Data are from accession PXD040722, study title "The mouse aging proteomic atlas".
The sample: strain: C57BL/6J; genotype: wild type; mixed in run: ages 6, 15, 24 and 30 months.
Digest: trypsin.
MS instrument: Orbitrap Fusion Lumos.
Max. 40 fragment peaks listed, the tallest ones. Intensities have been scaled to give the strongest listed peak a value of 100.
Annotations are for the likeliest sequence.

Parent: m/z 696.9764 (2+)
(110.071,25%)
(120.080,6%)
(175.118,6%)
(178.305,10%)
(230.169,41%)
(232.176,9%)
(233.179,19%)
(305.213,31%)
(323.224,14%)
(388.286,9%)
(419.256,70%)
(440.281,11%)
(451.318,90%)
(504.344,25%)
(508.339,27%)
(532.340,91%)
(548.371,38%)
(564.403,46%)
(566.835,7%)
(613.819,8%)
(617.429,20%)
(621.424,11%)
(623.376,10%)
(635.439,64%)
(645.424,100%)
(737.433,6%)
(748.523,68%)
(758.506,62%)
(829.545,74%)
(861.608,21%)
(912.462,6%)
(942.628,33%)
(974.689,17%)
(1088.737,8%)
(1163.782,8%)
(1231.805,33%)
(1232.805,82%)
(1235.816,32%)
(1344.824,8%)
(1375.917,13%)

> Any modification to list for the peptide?
Reportable modification: yes; a TMTpro tag on the N-terminus and a TMTpro tag on K7.

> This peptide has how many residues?
Length: 7 residues.

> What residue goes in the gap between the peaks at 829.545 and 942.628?
Subtraction gives 113.083, which matches the residue mass of leucine or isoleucine (L/I) (113.084).

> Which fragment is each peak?
451.318 -> y1; 564.403 -> y2; 635.439 -> y3; 748.523 -> y4; 861.608 -> y5; 974.689 -> y6; 419.256 -> b1; 532.340 -> b2; 645.424 -> b3; 758.506 -> b4; 829.545 -> b5; 942.628 -> b6; 504.344 -> a2; 617.429 -> a3; 305.213 -> intact tag

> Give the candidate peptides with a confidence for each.
(tmtpro)-NLILALK(tmtpro)
Match probability: 99%